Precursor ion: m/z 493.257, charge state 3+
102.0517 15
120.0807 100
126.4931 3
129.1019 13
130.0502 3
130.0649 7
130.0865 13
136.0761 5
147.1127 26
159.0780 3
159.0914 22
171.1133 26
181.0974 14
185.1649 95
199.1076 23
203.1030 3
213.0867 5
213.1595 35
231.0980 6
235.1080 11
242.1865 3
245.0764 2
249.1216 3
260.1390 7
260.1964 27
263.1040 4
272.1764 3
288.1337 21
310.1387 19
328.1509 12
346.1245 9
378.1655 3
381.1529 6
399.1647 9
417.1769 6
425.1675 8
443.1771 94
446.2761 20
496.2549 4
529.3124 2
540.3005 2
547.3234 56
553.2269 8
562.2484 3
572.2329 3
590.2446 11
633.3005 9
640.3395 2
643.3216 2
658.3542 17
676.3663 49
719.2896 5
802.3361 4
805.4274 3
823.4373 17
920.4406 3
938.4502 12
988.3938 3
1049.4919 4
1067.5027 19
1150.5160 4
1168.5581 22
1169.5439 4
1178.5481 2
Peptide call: IVPTEDFETWLK (99%)
Formula: C70H104N14O21
Matched intensity: 88%
Protein match: NmrA-like domain-containing protein (SMACR_05656, A0A8S8ZG92)
Species: Sordaria macrospora
Precursor neutral mass: 1476.749 Da
Order not shown by the fragments: I1-V2
Peak assignments: immonium F 120.0807, y1-18 129.1019, y1-17 130.0865, y1 147.1127, immonium W 159.0914, internal PT-28 171.1133, internal PT-18 181.0974, a2 185.1649, internal PT 199.1076, internal TE-28 203.1030, internal TE-18 213.0867, b2 213.1595, internal TE 231.0980, internal DF-28 235.1080, y2-18 242.1865, internal ED 245.0764, internal TW-28 260.1390, y2 260.1964, internal DF 263.1040, internal TW 288.1337, internal PTE-18 310.1387, internal PTE 328.1509, internal TED 346.1245, internal FET 378.1655, internal ETW-18 399.1647, internal ETW 417.1769, internal PTED 443.1771, y3 446.2761, y4-18 529.3124, b5 540.3005, y4 547.3234, internal PTEDF 590.2446, y10^2+ 633.3005, y5-18 658.3542, y5 676.3663, internal PTEDFE 719.2896, y6-18 805.4274, y6 823.4373, y8-18 1049.4919, y8 1067.5027, y9 1168.5581

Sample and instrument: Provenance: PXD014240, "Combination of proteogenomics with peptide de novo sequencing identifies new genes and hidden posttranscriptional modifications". Taxon: Sordaria macrospora. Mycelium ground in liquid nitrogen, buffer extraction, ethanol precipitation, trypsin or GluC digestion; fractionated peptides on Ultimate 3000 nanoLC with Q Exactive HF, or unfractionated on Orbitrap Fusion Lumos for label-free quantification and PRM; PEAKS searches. The sample: strain: R19027 (wild type); genotype: wild type; genome: PRJNA391581; material: mycelium; time: 7 days; medium: BMM liquid medium; method: trypsin digestion, pH 8. For digestion, trypsin was used.